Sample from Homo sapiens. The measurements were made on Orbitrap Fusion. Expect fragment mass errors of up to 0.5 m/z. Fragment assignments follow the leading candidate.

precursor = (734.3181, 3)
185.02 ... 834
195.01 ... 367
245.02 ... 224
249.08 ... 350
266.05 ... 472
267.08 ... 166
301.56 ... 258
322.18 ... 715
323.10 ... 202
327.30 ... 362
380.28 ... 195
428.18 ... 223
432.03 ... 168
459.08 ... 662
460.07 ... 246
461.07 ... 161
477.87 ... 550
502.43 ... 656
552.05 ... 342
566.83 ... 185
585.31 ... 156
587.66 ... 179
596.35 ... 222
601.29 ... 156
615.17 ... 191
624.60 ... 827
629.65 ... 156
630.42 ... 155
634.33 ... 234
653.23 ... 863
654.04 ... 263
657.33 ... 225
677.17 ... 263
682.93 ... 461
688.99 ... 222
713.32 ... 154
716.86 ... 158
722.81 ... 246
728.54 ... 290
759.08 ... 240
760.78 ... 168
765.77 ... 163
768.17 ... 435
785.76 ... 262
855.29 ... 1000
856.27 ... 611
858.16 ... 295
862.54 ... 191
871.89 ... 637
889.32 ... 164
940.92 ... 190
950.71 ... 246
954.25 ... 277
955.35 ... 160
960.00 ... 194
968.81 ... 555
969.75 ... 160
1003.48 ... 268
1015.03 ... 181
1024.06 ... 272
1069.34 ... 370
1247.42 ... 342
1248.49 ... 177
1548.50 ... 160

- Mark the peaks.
  - y7, 855.29
- y5, 653.23
- y1, 185.02
- b11^2+, 624.60
- y2, 322.18
- y3, 459.08
- b9^2+, 502.43
- y7 isotope, 856.27
- y17^2+, 968.81
- y8^2+, 477.87
- b2, 266.05
- y6, 768.17
- y9, 1069.34
- y5^2+, 327.30
- b2-17, 249.08
- b11, 1247.42
- parent-18^3+, 728.54
- y8, 954.25
- b9, 1003.48
- y5 isotope, 654.04
- b7, 759.08
- y11^2+, 657.33
- y7^2+, 428.18
- y4, 596.35
- b7^2+, 380.28
- b11-18^2+, 615.17
- b10^2+, 566.83
- b11 isotope, 1248.49
- a4, 432.03
- b14-18^2+, 765.77
- b14, 1548.50
- y8 isotope, 955.35

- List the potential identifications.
  HQGHGIEEDEDVSDGHHHR(+10.01) [99%]

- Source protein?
  Sarcoplasmic reticulum histidine-rich calcium-binding protein (HRC, P23327), residues 273 to 291.

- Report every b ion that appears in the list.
  b2, b7, b9, b10, b11 and b14.

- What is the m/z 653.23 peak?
  m/z 653.23, ion y5, the last 5 residues (GHHHR), charge 1+.

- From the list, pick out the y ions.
  y1, y2, y3, y4, y5, y6, y7, y8, y9, y11 and y17.